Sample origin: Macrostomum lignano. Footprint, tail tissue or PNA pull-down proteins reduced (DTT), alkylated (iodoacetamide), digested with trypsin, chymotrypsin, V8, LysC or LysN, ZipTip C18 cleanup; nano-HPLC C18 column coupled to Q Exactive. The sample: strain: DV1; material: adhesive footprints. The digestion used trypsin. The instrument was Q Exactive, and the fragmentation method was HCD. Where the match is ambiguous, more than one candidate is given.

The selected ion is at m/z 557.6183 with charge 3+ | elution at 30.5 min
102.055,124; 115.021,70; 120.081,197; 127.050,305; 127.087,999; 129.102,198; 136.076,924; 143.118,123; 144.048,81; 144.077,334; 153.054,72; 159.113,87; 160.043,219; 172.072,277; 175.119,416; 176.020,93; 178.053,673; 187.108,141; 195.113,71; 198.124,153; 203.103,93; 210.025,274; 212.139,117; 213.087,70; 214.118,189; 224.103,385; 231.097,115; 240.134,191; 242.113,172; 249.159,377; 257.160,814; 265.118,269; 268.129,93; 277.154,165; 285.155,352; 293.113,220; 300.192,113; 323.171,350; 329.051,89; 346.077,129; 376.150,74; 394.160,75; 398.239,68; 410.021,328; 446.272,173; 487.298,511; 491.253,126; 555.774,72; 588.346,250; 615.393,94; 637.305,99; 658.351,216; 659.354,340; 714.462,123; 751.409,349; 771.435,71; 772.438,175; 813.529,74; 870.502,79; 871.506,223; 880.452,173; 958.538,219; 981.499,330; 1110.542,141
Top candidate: (cam)-NLIYETEYTPSKR 0.80
Precursor neutral mass: 1669.833 Da
Annotated peaks: y1 at 175.12, y4 at 487.30, y5 at 588.35, y6 at 751.41, y7 at 880.45, y8 at 981.50, y8 2+ at 491.25, y9 at 1110.54, y9 2+ at 555.77, y10 2+ at 637.31, b1 at 172.07, b2 at 285.16, b3 at 398.24, b2-NH3 at 268.13, a1 at 144.08, a2 at 257.16, internal YET-H2O at 376.15, internal YET at 394.16, immonium E at 102.06, immonium Y at 136.08